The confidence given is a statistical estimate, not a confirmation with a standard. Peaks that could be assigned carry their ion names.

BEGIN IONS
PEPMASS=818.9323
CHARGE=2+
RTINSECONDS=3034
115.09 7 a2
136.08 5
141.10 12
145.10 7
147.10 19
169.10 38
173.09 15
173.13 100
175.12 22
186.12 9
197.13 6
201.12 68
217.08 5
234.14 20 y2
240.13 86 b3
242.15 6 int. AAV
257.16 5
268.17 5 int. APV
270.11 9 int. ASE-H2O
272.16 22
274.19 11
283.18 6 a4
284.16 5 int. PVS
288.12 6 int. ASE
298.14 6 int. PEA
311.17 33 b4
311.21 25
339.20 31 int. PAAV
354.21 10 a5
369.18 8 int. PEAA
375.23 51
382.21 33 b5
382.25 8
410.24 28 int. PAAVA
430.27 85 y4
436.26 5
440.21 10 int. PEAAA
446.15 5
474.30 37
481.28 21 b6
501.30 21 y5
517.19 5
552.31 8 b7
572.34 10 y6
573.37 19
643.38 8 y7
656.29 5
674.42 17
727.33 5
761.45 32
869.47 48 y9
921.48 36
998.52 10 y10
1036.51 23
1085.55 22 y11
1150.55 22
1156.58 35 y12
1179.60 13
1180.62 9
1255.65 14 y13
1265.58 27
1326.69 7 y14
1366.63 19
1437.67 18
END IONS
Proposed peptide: AAPAAVASEPEAAAPVSK, probability 0.98
Modifications: none | Elemental formula: C71H117N19O25 | Calculated mass: 1635.8468 Da | Share of listed intensity explained: 45% | Bond coverage: 12 of 17 | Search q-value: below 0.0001 | Protein match: Uncharacterized protein (CHLRE_14g624900v5, A8IUF4) | Observed mass: 1635.850 Da

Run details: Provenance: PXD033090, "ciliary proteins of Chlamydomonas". The sample derives from Chlamydomonas reinhardtii. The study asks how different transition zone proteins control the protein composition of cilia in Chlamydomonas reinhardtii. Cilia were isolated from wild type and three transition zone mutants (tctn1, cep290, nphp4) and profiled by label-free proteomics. Sample conditions: strain: 21gr (CC-1690, mt+); genotype: wild type; material: cilia. Protease used: trypsin. Recorded with HCD fragmentation (instrument: Q Exactive HF).